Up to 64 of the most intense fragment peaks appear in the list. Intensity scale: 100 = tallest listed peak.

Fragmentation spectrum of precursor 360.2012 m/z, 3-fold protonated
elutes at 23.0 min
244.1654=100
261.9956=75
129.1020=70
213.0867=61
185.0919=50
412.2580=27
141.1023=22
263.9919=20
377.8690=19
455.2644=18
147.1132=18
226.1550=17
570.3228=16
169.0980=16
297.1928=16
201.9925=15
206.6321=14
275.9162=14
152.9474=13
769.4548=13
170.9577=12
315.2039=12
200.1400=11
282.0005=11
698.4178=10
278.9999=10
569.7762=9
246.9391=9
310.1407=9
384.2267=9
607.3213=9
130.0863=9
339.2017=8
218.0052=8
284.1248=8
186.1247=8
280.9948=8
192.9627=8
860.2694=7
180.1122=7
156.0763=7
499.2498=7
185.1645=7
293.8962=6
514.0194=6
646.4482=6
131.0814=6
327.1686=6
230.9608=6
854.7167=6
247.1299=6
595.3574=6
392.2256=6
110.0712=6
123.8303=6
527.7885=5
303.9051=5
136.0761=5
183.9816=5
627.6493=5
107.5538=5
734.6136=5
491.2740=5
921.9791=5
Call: PDPAKSAPAPK
How sure: very strong, 99%
Modifications: none
Formula: C48H79N13O15
Monoisotopic mass: 1077.5819 Da
Matched intensity: 52%
Backbone bonds with an ion: 9 of 10
Explained peaks: y1-H2O = 129.1020, y1-NH3 = 130.0863, y1 = 147.1132, a2 = 185.0919, y4(2+) = 206.6321, b2 = 213.0867, y2-H2O = 226.1550, y2 = 244.1654, internal DPA = 284.1248, y3-H2O = 297.1928, b3 = 310.1407, y3 = 315.2039, internal SAPA = 327.1686, internal PAKS = 384.2267, y4 = 412.2580, internal PAKSA = 455.2644, y10(2+) = 491.2740, y6 = 570.3228, y7 = 698.4178, y8 = 769.4548

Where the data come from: Sample origin: Homo sapiens. Recorded for this sample: material: peripheral blood mononuclear cells; clinical group: acute myeloid leukemia; extract: HLA-bound peptides (immunoprecipitation). Was there a digestion step? No, the peptides were measured without protease treatment. Tandem mass spectra were obtained by HCD.